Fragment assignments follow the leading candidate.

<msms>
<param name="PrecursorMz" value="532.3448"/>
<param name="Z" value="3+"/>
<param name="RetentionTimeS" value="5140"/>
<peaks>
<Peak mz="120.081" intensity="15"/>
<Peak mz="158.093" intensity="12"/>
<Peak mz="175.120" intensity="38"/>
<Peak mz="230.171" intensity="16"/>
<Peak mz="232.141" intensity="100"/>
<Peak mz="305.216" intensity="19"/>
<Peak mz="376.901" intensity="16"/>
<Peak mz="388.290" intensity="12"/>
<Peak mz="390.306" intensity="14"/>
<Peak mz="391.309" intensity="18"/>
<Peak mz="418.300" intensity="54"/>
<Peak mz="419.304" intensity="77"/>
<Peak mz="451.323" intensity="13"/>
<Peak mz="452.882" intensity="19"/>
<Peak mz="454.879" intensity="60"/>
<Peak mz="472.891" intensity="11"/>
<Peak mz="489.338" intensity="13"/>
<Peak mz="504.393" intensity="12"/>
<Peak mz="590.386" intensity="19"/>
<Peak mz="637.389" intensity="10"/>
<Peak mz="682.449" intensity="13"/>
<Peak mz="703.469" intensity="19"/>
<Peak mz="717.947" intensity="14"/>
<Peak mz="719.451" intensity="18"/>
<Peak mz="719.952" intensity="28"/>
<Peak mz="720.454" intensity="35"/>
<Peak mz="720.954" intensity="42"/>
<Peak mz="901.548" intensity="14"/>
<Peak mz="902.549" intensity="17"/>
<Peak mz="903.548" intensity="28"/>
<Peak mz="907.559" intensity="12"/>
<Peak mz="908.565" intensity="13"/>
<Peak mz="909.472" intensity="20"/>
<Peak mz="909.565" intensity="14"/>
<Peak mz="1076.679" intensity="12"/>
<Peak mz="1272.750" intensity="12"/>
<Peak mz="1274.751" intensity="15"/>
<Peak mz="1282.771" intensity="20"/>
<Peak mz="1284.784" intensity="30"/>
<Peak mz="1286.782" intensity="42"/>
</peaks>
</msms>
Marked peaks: 175.12 (y1 +R), 232.14 (y2 +G), 1076.68 (y7), 590.39 (b3 +(+304.21)-TLA), 703.47 (b4 +L), 682.45 (b7^2+ +IK(+304.21)D), 158.09 (y1-NH3), 305.22 (whole tag)
Best match: (+304.21)-TLALIK(+304.21)DGR (confidence 0.95)
Monoisotopic mass: 1594.0063 Da
Bond coverage: 5 of 8
Measured neutral mass: 1594.013 Da

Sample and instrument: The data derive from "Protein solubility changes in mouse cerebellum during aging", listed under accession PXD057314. Species of origin: Mus musculus. Sample details: run type: fraction series; material: cerebellum; fraction: 30. The sample was digested using trypsin. For these measurements the instrument was Orbitrap Exploris 480 and fragmentation was done by HCD.